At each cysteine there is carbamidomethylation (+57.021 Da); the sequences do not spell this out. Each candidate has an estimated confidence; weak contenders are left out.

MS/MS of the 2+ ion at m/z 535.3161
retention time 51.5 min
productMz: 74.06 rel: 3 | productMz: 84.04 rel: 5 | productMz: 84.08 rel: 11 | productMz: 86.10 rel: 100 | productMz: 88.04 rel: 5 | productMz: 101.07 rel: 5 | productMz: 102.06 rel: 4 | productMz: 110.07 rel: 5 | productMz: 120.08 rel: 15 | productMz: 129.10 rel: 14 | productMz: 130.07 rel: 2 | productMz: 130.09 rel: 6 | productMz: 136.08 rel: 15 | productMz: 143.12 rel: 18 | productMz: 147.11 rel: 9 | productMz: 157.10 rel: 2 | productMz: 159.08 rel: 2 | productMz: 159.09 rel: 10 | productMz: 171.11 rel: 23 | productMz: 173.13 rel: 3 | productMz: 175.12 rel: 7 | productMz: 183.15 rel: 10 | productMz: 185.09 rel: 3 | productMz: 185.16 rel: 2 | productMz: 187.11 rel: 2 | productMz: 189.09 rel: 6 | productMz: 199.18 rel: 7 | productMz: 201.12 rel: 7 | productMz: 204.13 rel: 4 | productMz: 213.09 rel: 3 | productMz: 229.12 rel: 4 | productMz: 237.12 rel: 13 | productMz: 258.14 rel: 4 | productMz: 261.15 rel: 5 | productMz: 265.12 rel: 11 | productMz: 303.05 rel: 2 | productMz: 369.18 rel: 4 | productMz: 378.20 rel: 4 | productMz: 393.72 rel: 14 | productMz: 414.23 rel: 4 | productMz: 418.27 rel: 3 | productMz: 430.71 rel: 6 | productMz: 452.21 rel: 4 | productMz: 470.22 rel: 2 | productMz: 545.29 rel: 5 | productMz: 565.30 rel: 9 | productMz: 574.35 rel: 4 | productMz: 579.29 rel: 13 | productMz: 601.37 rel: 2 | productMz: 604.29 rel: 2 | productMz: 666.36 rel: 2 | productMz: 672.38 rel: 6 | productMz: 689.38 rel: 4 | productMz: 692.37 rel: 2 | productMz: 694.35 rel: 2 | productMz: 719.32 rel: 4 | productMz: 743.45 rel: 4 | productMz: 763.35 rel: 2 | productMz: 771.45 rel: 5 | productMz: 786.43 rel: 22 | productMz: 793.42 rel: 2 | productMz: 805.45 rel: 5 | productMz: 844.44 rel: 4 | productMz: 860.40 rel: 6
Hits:
1. AVIPDGVTIGK - very high, 99%
Modifications: none
Chemical formula: C48H84N12O15
Monoisotopic mass: 1068.6179 Da
Precursor mass error: -0.2 ppm
Explained intensity: 55%
Bonds covered: 7 of 10
Observed mass: 1068.618 Da
Order not shown by the fragments: A1-V2, G6-V7, T8-I9
Ion assignments: y1 +K 147.11 | y2 +G 204.13 | y4 +TI 418.27 | y6 +GV 574.35 | y7 +D 689.38 | y8 +P 786.43 | y8++ 393.72 | b2 +AV 171.11 | y1-H2O 129.10 | y1-NH3 130.09 | y2-NH3 187.11 | a2 143.12 | GV internal 157.10 | VT-CO internal 173.13 | PD-CO internal 185.09 | VT internal 201.12 | PD internal 213.09 | GVT internal 258.14 | PDGV internal 369.18 | PDGVT internal 470.22 | imm. T 74.06 | imm. K-NH3 84.08 | imm. L/I 86.10 | imm. D 88.04

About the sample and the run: The protease used was trypsin. MS used: Q Exactive HF.